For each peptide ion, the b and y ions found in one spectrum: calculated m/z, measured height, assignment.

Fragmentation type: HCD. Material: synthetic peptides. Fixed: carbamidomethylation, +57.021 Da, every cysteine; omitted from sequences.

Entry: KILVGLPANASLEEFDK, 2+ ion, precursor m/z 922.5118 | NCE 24
BEGIN PEAKS
147.1128 = 5 "y(1)"
242.1863 = 5 "b(2)"
262.1397 = 4 "y(2)"
355.2704 = 12 "b(3)"
409.2082 = 5 "y(3)"
454.3388 = 22 "b(4)"
511.3603 = 9 "b(5)"
538.2507 = 6 "y(4)"
610.7933 = 1 "y(11)²⁺"
624.4443 = 69 "b(6)"
667.2933 = 3 "y(5)"
721.4971 = 1 "b(7)"
792.5342 = 1 "b(8)"
801.9223 = 8 "y(15)²⁺"
849.4590 = 4 "b(16)²⁺"
858.4644 = 5 "y(16)²⁺"
867.4094 = 4 "y(7)"
938.4465 = 1 "y(8)"
977.6143 = 2 "b(10)"
1052.4895 = 3 "y(9)"
1177.7303 = 2 "b(12)"
1220.5793 = 100 "y(11)"
1306.7729 = 3 "b(13)"
1333.6635 = 5 "y(12)"
1390.6849 = 27 "y(13)"
1435.8156 = 2 "b(14)"
1489.7533 = 11 "y(14)"
1602.8374 = 4 "y(15)"
END PEAKS

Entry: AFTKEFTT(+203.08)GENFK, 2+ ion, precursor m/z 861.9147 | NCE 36
BEGIN PEAKS
147.1128 = 35 "y(1)"
219.1128 = 100 "b(2)"
294.1812 = 54 "y(2)"
320.1605 = 36 "b(3)"
408.2242 = 76 "y(3)"
448.2554 = 14 "b(4)"
537.2667 = 17 "y(4)"
577.2980 = 70 "b(5)"
594.2882 = 83 "y(5)"
724.3665 = 35 "b(6)"
825.4141 = 19 "b(7)"
END PEAKS

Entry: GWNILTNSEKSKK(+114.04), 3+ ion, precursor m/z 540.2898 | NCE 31
BEGIN PEAKS
244.1080 = 61 "b(2)"
261.1557 = 13 "y(1)"
358.1510 = 20 "b(3)"
389.2507 = 3 "y(2)"
410.7298 = 2 "y(6)²⁺"
467.7513 = 11 "y(7)²⁺"
471.2350 = 5 "b(4)"
476.2827 = 8 "y(3)"
518.2751 = 50 "y(8)²⁺"
574.8171 = 97 "y(9)²⁺"
604.3777 = 8 "y(4)"
631.3591 = 40 "y(10)²⁺"
679.8568 = 28 "b(12)²⁺"
688.3806 = 100 "y(11)²⁺"
733.4203 = 5 "y(5)"
820.4523 = 9 "y(6)"
934.4952 = 13 "y(7)"
1035.5430 = 23 "y(8)"
1148.6270 = 13 "y(9)"
END PEAKS

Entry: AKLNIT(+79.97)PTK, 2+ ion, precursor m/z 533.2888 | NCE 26
BEGIN PEAKS
147.1128 = 23 "y(1)"
200.1394 = 58 "b(2)"
248.1605 = 17 "y(2)"
313.2234 = 12 "b(3)"
345.2133 = 44 "y(3)"
427.2664 = 7 "b(4)"
497.7703 = 19 "y(8)²⁺"
526.2272 = 11 "y(4)"
540.3504 = 16 "b(5)"
639.3113 = 7 "y(5)"
753.3542 = 32 "y(6)"
866.4383 = 100 "y(7)"
END PEAKS

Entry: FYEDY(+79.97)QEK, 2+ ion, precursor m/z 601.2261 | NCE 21
BEGIN PEAKS
147.1128 = 4 "y(1)"
276.1554 = 2 "y(2)"
311.1390 = 51 "b(2)"
440.1816 = 11 "b(3)"
446.1602 = 4 "y(6)²⁺"
527.6919 = 25 "y(7)²⁺"
555.2086 = 6 "b(4)"
647.2437 = 10 "y(4)"
762.2706 = 32 "y(5)"
891.3132 = 100 "y(6)"
1054.3765 = 21 "y(7)"
1055.3394 = 7 "b(7)"
END PEAKS

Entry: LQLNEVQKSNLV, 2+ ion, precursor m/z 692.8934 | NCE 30
BEGIN PEAKS
118.0863 = 3 "y(1)"
231.1703 = 11 "y(2)"
242.1499 = 100 "b(2)"
355.2340 = 13 "b(3)"
560.3402 = 13 "y(5)"
577.8118 = 9 "b(10)²⁺"
598.3195 = 8 "b(5)"
634.3539 = 6 "b(11)²⁺"
688.3988 = 17 "y(6)"
787.4672 = 14 "y(7)"
825.4465 = 5 "b(7)"
916.5098 = 10 "y(8)"
1030.5527 = 18 "y(9)"
1143.6368 = 25 "y(10)"
1154.6165 = 13 "b(10)"
END PEAKS

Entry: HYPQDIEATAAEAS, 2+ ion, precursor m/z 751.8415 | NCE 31
BEGIN PEAKS
177.0870 = 41 "y(2)"
301.1295 = 41 "b(2)"
442.2009 = 87 "b(7)²⁺"
477.7194 = 62 "b(8)²⁺"
528.2433 = 100 "b(9)²⁺"
599.2804 = 15 "b(11)²⁺"
641.2678 = 38 "b(5)"
754.3519 = 74 "b(6)"
883.3945 = 56 "b(7)"
954.4316 = 51 "b(8)"
1055.4792 = 44 "b(9)"
1126.5164 = 51 "b(10)"
1197.5535 = 46 "b(11)"
1326.5961 = 33 "b(12)"
END PEAKS

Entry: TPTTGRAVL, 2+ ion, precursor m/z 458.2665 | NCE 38
BEGIN PEAKS
132.1019 = 6 "y(1)"
199.1077 = 16 "b(2)"
231.1703 = 1 "y(2)"
300.1554 = 2 "b(3)"
407.7427 = 6 "y(8)²⁺"
458.3085 = 8 "y(4)"
515.3300 = 20 "y(5)"
614.3256 = 2 "b(6)"
616.3777 = 62 "y(6)"
717.4254 = 100 "y(7)"
784.4312 = 1 "b(8)"
814.4781 = 14 "y(8)"
END PEAKS